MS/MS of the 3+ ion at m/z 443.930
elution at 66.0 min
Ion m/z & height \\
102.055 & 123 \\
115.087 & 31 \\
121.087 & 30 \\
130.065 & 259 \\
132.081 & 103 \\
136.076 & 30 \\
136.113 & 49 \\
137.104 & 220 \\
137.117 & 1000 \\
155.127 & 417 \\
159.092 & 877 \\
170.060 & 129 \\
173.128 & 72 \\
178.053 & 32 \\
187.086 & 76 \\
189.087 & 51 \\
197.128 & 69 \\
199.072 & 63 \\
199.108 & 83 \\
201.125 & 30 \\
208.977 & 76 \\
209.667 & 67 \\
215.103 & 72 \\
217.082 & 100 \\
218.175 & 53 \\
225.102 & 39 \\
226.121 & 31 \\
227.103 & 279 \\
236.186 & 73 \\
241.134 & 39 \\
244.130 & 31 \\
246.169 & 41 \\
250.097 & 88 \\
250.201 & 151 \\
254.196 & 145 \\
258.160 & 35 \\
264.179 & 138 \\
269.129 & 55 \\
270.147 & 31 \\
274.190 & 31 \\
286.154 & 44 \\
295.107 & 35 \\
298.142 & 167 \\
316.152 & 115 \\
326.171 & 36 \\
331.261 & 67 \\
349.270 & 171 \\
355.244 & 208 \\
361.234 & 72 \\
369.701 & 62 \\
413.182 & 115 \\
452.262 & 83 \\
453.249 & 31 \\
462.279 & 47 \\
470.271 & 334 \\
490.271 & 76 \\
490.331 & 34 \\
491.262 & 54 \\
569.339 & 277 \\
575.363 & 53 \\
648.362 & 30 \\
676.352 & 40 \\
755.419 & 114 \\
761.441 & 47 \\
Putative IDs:
  LK[Label:13C(6)15N(2)]VPEWVDTVK[Label:13C(6)15N(2)] - 99%
Chemical formula: C50[13C]12H100N10[15N]4O17 | Theoretical neutral mass: 1328.7675 Da | Bonds covered: 8 of 10 | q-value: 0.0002 | Protein match: Small ribosomal subunit protein eS19 (RPS19, P39019) | Residues: 28-38 | Species: Homo sapiens | Observed mass: 1328.768 Da | Residues the ladder does not order: L1-K2, P4-E5
Annotation: y1-H2O = 137.12; immonium W = 159.09; y1 = 155.13; y4 = 470.27; internal PE = 227.10; y5 = 569.34; y3 = 355.24; b3 = 349.27; internal VDT-H2O = 298.14; b2 = 250.20; y2 = 254.20; immonium E = 102.06; internal VDT = 316.15; internal PEW = 413.18; y6 = 755.42; internal DT = 217.08; internal PE-CO = 199.11; y4-H2O = 452.26; y2-H2O = 236.19; internal TV-CO = 173.13; internal VD = 215.10; internal VP = 197.13; b3-H2O = 331.26; internal DT-H2O = 199.07; y6-NH3++ = 369.70; y8++ = 491.26; b5 = 575.36; internal DT-CO = 189.09; b6 = 761.44; internal K[Label:13C(6)15N(2)]VPE = 462.28; internal WV = 286.15; internal VPE = 326.17; internal WV-CO = 258.16; y4-NH3 = 453.25; internal TV = 201.13

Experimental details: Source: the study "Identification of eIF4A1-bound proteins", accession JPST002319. Sample organism: Homo sapiens. The study identifies proteins bound to the translation initiation factor eIF4A1 in HEK293 cells. Lysates from unlabelled naive cells and heavy-labelled cells expressing SBP-tagged eIF4A1 were subjected to streptavidin pulldown and pooled for a single SILAC LC-MS/MS analysis. The sample: strain: HEK293; material: cells; extract: streptavidin pulldown; silac mix: light naive cells vs heavy SBP-tagged eIF4A1-expressing cells. The digest was prepared with trypsin. Spectra were acquired on Q Exactive.